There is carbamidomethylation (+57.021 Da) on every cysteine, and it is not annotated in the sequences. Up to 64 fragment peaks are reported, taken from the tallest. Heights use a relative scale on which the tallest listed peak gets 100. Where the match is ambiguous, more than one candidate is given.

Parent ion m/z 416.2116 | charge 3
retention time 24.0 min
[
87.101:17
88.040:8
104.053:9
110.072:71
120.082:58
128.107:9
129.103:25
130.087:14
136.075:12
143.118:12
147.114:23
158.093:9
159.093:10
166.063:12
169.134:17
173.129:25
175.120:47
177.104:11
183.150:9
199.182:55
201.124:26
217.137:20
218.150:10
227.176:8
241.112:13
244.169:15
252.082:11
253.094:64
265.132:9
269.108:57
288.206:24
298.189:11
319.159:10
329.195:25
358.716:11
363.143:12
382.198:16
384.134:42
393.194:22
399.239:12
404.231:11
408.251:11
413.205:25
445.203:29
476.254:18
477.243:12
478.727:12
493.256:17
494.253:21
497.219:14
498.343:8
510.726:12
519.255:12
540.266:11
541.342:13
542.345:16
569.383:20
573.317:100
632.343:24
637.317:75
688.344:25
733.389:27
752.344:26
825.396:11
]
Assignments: {"175.120": "y1", "393.194": "y3", "540.266": "y4", "637.317": "y5", "319.159": "y5(2+)", "752.344": "y6", "445.203": "y7(2+)", "510.726": "y8(2+)", "227.176": "b2", "158.093": "y1-NH3", "329.195": "y3-CH4SO", "573.317": "y5-CH4SO", "688.344": "y6-CH4SO", "413.205": "y7-CH4SO(2+)", "478.727": "y8-CH4SO(2+)", "199.182": "a2", "384.134": "internal MHD", "497.219": "internal IMHD", "88.040": "imm(D)", "104.053": "imm(M)", "110.072": "imm(H)", "120.082": "imm(F)"}
Candidate sequences:
1. IIMHDPFAM[Oxidation]R (confidence 99%)
PTMs: oxidation on M9
Molecular formula: C55H87N15O14S2
Calculated monoisotopic mass: 1245.5998 Da
Matched intensity: 49%
Order not fixed by the main ion series: A8-M9

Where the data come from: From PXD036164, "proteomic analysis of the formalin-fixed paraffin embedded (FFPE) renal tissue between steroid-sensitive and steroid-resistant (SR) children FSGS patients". organism=Homo sapiens. Experimental condition: material: kidney biopsy, formalin-fixed paraffin-embedded; clinical group: focal segmental glomerulosclerosis (children). Protease for the digest: trypsin. Acquisition: HCD on Q Exactive HF.